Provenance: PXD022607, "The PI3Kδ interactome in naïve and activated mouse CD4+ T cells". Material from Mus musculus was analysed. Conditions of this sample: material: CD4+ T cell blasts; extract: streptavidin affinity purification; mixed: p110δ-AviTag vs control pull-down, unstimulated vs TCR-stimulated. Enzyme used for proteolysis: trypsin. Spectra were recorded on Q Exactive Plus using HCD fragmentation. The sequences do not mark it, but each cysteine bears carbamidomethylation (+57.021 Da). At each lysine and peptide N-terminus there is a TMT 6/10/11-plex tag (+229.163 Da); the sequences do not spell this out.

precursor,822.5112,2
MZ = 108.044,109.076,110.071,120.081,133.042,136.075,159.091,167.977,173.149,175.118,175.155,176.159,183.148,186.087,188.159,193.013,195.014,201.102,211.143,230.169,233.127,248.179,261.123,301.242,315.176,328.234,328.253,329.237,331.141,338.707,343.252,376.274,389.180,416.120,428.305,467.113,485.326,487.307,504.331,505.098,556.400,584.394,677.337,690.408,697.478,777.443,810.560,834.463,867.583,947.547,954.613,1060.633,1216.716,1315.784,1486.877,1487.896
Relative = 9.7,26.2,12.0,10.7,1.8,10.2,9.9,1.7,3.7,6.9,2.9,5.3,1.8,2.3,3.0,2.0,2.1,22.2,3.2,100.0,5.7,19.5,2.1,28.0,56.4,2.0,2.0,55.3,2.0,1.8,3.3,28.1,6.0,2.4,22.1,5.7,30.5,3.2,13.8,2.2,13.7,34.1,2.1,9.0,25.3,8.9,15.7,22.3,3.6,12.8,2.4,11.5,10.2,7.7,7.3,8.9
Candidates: {"VVGVLLGSWQK": "99%"}
PTMs: only the fixed ones
Formula: C72[13C]8H132N16[15N]2O18
Calculated monoisotopic mass: 1643.0176 Da
Precursor mass error: -5.9 ppm
Share of listed intensity explained: 65%
Bond coverage: 10 of 10
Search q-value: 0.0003
From protein: 26S proteasome non-ATPase regulatory subunit 7 (Psmd7, P26516)
Organism: Mus musculus
Measured neutral mass: 1643.008 Da
Marked peaks: [(376.27, "y1 +K"), (504.33, "y2 +Q"), (690.41, "y3 +W"), (777.44, "y4 +S"), (834.46, "y5 +G"), (947.55, "y6 +L"), (1060.63, "y7 +L"), (1216.72, "y9 +GV"), (1315.78, "y10 +V"), (329.24, "b1 +V"), (428.31, "b2 +V"), (485.33, "b3 +G"), (584.39, "b4 +V"), (697.48, "b5 +L"), (810.56, "b6 +L"), (867.58, "b7 +G"), (954.61, "b8 +S"), (487.31, "y2-NH3"), (301.24, "a1"), (556.40, "a4"), (331.14, "internal GSW"), (159.09, "imm(W)"), (230.17, "intact tag")]